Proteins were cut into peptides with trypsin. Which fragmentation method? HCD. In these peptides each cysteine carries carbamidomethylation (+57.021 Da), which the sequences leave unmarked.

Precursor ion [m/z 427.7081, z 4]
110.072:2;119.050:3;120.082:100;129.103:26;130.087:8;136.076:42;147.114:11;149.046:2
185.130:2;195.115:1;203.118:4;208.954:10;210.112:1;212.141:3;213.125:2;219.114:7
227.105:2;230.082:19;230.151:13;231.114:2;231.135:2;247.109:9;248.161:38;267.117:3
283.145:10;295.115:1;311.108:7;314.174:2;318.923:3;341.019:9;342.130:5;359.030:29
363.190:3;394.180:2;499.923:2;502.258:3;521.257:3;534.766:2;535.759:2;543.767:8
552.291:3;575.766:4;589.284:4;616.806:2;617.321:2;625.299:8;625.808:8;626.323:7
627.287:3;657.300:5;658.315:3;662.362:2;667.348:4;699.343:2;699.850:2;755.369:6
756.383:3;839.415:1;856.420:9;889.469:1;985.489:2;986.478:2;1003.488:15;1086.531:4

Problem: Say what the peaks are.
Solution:
immonium F 120.082
y1-H2O 129.103
y1-NH3 130.087
immonium Y 136.076
y1 147.114
internal EP 227.105
y2-H2O 230.151
y2-NH3 231.135
y2 248.161
internal M[+15.9949]F-CO 267.117
a2 283.145
internal M[+15.9949]F 295.115
internal YM[+15.9949] 311.108
internal PED 342.130
y3 363.190
b3-CH4SO 394.180
y9^2 552.291
y5 589.284
y11-CH4SO^2 667.348
y11^2 699.343
y11^2+i 699.850
y7-H2O 856.420

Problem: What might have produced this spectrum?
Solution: FYM[+15.9949]FTKREPEDTK, probability 99%

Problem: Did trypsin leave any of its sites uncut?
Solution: 2, on the C-terminal side of K6 and R7.

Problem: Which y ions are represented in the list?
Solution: y1, y2, y3, y5, y9 and y11.

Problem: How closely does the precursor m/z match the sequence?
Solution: Theoretical m/z = 427.7066, thus error = +3.4 ppm.

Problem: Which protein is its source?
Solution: Peptidylprolyl isomerase domain and WD repeat-containing protein 1 (PPWD1, Q96BP3), residues 448 to 460.